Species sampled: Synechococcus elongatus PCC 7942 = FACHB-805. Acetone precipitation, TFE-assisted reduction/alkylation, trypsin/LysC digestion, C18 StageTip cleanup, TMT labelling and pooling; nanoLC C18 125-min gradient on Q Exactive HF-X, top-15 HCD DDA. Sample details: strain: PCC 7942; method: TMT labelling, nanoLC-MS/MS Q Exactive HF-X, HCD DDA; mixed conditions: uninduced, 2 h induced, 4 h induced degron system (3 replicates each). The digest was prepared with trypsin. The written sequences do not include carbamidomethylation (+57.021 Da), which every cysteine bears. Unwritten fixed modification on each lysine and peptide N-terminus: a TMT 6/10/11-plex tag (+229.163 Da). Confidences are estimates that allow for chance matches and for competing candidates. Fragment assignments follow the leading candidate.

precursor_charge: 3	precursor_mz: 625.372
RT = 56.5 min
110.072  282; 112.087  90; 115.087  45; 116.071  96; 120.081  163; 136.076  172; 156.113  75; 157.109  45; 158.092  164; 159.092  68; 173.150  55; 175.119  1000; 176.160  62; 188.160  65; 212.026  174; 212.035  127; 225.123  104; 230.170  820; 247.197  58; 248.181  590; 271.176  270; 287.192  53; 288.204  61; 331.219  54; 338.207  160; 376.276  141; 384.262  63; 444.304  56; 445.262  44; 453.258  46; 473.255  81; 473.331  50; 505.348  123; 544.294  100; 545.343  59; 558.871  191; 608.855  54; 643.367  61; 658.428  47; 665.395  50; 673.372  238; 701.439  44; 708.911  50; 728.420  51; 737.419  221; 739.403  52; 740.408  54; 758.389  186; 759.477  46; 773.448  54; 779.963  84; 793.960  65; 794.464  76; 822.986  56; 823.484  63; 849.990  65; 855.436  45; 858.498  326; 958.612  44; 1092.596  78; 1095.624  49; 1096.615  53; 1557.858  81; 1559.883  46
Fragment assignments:
175.119 y1
288.204 y2
545.343 y5
658.428 y6
759.477 y7
558.871 y8 2+
701.439 y11 2+
794.464 y13 2+
287.192 b1
473.255 b3
544.294 b4
643.367 b5
758.389 b6
608.855 b8 2+
665.395 b9 2+
708.911 b10 2+
737.419 b11 2+
793.960 b12 2+
157.109 y1-H2O
158.092 y1-NH3
271.176 y2-NH3
384.262 y3-NH3
728.420 b11-H2O 2+
445.262 a3
112.087 Imm-R-NH3
230.170 cleaved tag
Possible sequences:
  GGEAVDKTLSGILR (confident)
PTMs: only the fixed ones
Calculated monoisotopic mass: 1873.1039 Da
Share of listed intensity explained: 49%
Bonds covered: 12 of 13
From protein: Methyl-accepting chemotaxis sensory transducer (Synpcc7942_1015, Q31PH4)
Location: 626-639
Taxon: Synechococcus elongatus
Order not shown by the fragments: G2-E3